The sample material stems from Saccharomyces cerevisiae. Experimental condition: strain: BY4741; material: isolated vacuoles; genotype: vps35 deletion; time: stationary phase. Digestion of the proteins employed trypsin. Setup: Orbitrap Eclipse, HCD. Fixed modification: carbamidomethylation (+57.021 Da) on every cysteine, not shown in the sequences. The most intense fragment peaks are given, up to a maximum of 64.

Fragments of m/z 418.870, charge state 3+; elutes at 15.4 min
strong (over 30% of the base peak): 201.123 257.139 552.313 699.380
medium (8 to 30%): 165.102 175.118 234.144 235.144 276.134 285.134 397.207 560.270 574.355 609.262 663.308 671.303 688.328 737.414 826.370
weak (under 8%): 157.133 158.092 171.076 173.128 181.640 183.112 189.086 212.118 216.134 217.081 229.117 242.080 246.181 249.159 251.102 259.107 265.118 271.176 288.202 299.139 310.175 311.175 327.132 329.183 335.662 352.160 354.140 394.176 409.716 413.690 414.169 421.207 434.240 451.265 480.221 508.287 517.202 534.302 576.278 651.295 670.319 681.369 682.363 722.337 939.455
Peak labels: y2 at 310.175 | y4 at 576.278 | y5 at 663.308 | y6 at 826.370 | y6^2 at 413.690 | y7 at 939.455 | b2 at 201.123 | y3-H2O at 421.207 | b2-H2O at 183.112 | a2 at 173.128
Best hit: VTDIYSHEYK (confidence 0.90)
PTMs: none
Chemical formula: C57H83N13O19
Bonds covered: 6 of 9
Order not shown by the fragments: V1-T2, H7-E8, Y9-K10